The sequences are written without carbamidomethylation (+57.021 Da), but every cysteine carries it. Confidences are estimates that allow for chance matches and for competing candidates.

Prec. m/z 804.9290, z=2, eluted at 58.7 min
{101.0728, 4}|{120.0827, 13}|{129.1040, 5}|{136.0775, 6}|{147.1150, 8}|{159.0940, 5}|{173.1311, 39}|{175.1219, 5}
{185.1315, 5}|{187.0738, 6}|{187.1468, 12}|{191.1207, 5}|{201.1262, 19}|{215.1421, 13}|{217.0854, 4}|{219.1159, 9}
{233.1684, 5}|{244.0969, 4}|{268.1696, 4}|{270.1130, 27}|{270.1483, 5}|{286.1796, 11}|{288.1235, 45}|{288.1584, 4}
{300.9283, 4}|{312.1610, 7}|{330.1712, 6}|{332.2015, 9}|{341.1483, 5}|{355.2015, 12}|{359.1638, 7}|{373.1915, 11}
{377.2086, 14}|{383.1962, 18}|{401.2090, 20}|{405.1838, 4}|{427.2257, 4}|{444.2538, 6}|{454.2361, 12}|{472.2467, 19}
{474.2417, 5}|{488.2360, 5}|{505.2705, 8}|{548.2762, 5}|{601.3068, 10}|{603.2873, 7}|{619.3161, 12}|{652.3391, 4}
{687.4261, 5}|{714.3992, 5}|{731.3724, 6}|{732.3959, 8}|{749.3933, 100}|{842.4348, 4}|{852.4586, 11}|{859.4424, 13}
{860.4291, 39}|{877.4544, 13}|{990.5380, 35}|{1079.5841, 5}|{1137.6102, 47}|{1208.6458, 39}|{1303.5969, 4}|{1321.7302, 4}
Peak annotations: immonium Q at 101.0728; immonium F at 120.0827; y1-H2O at 129.1040; y1 at 147.1150; int. LA at 185.1315; b2 at 187.0738; int. TL-CO at 187.1468; int. AF-CO at 191.1207; int. TL at 215.1421; int. DT at 217.0854; int. AF at 219.1159; int. TLA-H2O at 268.1696; b3-H2O at 270.1130; int. TLA at 286.1796; b3 at 288.1235; int. DTL-H2O at 312.1610; int. DTL at 330.1712; int. LAF at 332.2015; int. QTE-H2O at 341.1483; int. QTE at 359.1638; int. QPF at 373.1915; y3 at 377.2086; b4-H2O at 383.1962; b4 at 401.2090; a5 at 444.2538; b5-H2O at 454.2361; b5 at 472.2467; int. PFQT at 474.2417; y4 at 505.2705; b6-H2O at 601.3068; int. PFQTE at 603.2873; b6 at 619.3161; y5 at 652.3391; b7-H2O at 714.3992; b7 at 732.3959; y6 at 749.3933; y7-H2O at 859.4424; y7-NH3 at 860.4291; y7 at 877.4544; y8 at 990.5380; y9 at 1137.6102; y10 at 1208.6458; y11 at 1321.7302
Hits:
  ADTLAFLQPFQTEK, 0.99
Mods: none
Formula: C74H113N17O23
Calculated mass: 1607.8195 Da
Precursor mass error: +14.9 ppm
Matched intensity: 80%
Bond coverage: 11 of 13
Protein match: Orotidine 5'-phosphate decarboxylase (pyrF, A0A2X0SGG8)
Residues: 14-27
Protein's organism: Brochothrix thermosphacta
Measured neutral mass: 1607.843 Da

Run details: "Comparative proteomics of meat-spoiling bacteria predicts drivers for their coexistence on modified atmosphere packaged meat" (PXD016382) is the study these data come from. Conditions of this sample: material: bacterial cells; medium: meat simulation medium; time: exponential growth phase. Enzymatic digestion was performed using trypsin. Peptides were fragmented with HCD and the spectra were recorded on Q Exactive HF-X.